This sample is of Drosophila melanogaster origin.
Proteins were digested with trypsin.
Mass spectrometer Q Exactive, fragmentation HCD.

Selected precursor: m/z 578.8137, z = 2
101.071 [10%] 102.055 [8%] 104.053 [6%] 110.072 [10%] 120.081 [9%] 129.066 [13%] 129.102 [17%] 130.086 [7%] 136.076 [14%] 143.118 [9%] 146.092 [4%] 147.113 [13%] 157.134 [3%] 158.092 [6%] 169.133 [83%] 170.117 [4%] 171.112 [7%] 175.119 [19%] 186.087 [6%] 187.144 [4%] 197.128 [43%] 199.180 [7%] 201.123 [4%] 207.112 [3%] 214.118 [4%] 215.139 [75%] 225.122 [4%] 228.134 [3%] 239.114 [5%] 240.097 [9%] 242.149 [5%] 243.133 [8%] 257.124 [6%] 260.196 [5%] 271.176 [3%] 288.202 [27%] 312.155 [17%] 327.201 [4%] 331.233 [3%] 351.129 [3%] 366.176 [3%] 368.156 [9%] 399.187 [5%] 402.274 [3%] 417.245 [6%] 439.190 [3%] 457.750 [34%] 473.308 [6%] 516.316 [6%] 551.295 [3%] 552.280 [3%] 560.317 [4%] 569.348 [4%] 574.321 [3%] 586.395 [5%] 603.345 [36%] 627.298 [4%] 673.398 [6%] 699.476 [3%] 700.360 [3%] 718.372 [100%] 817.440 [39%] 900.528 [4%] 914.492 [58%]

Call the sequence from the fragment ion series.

The precursor sits at m/z 578.8137 with charge 2+, so the neutral mass is 1155.613 Da.

The y-ion series, read from the C-terminus, with a start of 19.018 (water plus a proton):
y1 175.119: +156.101 = R
y2 288.202: +113.083 = L/I
y3 417.245: +129.043 = E
y4 516.316: +99.071 = V
y5 603.345: +87.029 = S
y6 718.372: +115.027 = D
y7 817.440: +99.068 = V
y8 914.492: +97.052 = P
From the final y ion to the full peptide (MH+): 242.13 = a gap consistent with E + L/I, or K + N

Together the steps give [242.13]PVDSVELR, with each open stretch written as its mass. L = Leu or Ile.

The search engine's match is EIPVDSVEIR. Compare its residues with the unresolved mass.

EI weighs 242.127, for the gap of 242.13.
Total: 1155.614 Da calculated, 1155.613 Da from the precursor.

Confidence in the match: 0.99
Explained peaks: 175.119 [y1], 288.202 [y2], 417.245 [y3], 516.316 [y4], 603.345 [y5], 718.372 [y6], 817.440 [y7], 914.492 [y8], 457.750 [y8(2+)], 243.133 [b2], 158.092 [y1-17], 271.176 [y2-17], 700.360 [y6-18], 225.122 [b2-18], 102.055 [a1], 215.139 [a2], 169.133 [int. PV-28], 197.128 [int. PV], 312.155 [int. PVD], 399.187 [int. PVDS], 627.298 [int. PVDSVE]